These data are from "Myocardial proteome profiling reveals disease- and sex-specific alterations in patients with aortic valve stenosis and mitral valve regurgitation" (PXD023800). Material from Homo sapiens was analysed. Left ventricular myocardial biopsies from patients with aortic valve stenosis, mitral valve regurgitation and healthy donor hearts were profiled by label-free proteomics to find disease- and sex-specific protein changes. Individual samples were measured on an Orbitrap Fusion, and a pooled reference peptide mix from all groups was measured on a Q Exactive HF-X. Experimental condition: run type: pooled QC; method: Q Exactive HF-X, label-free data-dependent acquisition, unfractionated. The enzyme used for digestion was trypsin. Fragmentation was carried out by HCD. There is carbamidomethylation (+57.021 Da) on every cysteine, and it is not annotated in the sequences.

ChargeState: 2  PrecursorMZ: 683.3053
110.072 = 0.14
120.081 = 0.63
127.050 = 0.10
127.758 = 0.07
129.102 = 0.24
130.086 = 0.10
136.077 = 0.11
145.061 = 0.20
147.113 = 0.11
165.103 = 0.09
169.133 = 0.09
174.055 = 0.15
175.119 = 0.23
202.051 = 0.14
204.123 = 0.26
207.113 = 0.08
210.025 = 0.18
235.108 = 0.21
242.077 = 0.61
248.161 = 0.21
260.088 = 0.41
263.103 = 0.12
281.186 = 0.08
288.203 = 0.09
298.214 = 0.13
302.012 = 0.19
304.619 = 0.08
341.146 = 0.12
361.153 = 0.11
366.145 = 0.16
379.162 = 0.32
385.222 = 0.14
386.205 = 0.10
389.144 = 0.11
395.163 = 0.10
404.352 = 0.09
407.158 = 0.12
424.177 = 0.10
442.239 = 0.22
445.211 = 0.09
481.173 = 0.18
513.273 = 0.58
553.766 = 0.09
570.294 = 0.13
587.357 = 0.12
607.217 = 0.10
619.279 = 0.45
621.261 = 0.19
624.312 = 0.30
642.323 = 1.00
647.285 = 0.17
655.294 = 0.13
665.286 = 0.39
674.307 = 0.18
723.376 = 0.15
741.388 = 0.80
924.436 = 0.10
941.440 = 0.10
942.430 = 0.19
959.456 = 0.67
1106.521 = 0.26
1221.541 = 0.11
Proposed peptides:
- GSDFW[+31.9898]VEAGHTK	fairly high, 90%
Mass error: -2.7 ppm; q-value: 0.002; Observed mass: 1364.596 Da; Order not fixed by the main ion series: G1-S2
Ions assigned: 110.072 -> imm. H; 120.081 -> imm. F; 127.050 -> b2-H2O; 129.102 -> y1-H2O; 130.086 -> y1-NH3; 145.061 -> b2; 147.113 -> y1; 235.108 -> internal DF-CO; 242.077 -> b3-H2O; 248.161 -> y2; 260.088 -> b3; 263.103 -> internal DF; 366.145 -> internal FW[+31.9898]; 379.162 -> a4; 385.222 -> y3; 389.144 -> b4-H2O; 407.158 -> b4; 442.239 -> y4; 481.173 -> internal DFW[+31.9898]; 513.273 -> y5; 553.766 -> y9 2+; 607.217 -> b5-H2O; 624.312 -> y6-H2O; 642.323 -> y6; 674.307 -> prec-H2O 2+; 723.376 -> y7-H2O; 741.388 -> y7; 941.440 -> y8-H2O; 942.430 -> y8-NH3; 959.456 -> y8; 1106.521 -> y9; 1221.541 -> y10